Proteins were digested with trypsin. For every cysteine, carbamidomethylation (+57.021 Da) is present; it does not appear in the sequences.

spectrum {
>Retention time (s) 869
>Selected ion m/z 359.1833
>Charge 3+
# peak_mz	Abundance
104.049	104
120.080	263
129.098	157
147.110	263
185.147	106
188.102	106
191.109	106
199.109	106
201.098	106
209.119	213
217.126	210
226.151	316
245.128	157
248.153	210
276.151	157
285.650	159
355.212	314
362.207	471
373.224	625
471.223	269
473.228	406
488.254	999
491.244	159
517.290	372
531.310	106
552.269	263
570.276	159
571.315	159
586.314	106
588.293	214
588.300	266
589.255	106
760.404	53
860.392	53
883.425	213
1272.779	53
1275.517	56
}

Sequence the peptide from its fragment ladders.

Precursor record: m/z 359.1833 | charge 3+ | neutral mass 1074.528 Da.

In the y series, reading runs from the C-terminus and begins at water plus a proton (19.018):
y1 147.110: +128.092 = K
y2 248.153: +101.043 = T
y3 362.207: +114.054 = N
y4 491.244: +129.037 = E
y5 588.300: +97.056 = P
Going from the last y ion to the whole peptide (MH+): 487.24 = an unread stretch

From the N-terminus, the b series, with one proton (1.007) as its origin:
b2 226.151: +225.144 = a gap (could be K + P, in either order)
b3 373.224: +147.073 = F
b4 488.254: +115.030 = D

Reading, N- to C-terminus: [225.144 Da]FDPENTK (unresolved stretches are given as masses).

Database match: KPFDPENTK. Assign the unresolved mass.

225.144: KP, 225.148 by calculation
Its calculated mass is 1074.535 Da, and the precursor gives 1074.528.

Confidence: confident, 99%
Peak identities:
ion	m/z
imm F	120.080
y1	147.110
b2	226.151
PF internal	245.128
y2	248.153
y5-H2O^2+	285.650
b3-H2O	355.212
y3	362.207
b3	373.224
b4-NH3	471.223
y4-H2O	473.228
b4	488.254
y4	491.244
y5-H2O	570.276
y5	588.300